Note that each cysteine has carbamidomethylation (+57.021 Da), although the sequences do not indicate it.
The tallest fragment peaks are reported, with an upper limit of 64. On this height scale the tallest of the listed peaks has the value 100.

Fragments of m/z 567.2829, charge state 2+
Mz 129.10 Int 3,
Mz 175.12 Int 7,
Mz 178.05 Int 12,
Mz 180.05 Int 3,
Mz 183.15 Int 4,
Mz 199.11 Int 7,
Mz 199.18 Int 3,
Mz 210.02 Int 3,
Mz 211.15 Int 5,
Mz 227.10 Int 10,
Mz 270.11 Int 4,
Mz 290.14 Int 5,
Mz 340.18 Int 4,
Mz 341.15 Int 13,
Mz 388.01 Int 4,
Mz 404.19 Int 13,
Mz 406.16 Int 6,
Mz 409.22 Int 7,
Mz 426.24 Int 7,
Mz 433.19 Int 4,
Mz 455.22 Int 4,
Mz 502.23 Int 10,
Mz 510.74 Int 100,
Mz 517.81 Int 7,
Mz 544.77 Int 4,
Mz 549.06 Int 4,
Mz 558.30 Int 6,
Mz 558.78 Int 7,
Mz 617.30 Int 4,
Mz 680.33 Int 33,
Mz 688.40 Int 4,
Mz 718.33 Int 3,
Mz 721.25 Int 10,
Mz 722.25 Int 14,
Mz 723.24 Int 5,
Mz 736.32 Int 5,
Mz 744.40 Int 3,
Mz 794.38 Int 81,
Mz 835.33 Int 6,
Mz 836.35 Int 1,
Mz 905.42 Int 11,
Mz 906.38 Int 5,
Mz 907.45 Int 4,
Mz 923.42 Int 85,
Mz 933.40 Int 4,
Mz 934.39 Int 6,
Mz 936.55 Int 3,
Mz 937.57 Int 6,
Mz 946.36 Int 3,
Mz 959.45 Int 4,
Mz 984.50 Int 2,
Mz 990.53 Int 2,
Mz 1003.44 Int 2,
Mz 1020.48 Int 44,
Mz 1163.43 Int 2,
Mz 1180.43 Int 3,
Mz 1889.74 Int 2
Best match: LPENLYNDR (99%)
Share of listed intensity explained: 72% | Bond coverage: 7 of 8 | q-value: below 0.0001 | Protein's organism: Sus scrofa | Neutral mass: 1132.551 Da | Order taken from the database: L5-Y6
Assigned peaks:
175.12 y1
183.15 a2
199.11 PE-28 internal
211.15 b2
227.10 PE internal
290.14 y2
340.18 b3
341.15 PEN internal
404.19 y3
502.23 y8-17^2+
510.74 y8^2+
558.78 precursor-17^2+
680.33 y5
794.38 y6
905.42 y7-18
906.38 y7-17
923.42 y7
959.45 b8
1003.44 y8-17
1020.48 y8

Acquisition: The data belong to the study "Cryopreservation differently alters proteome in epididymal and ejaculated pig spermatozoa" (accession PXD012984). The analysed material came from Sus scrofa domesticus. The proteins were cleaved with trypsin. These spectra were measured on TripleTOF 5600.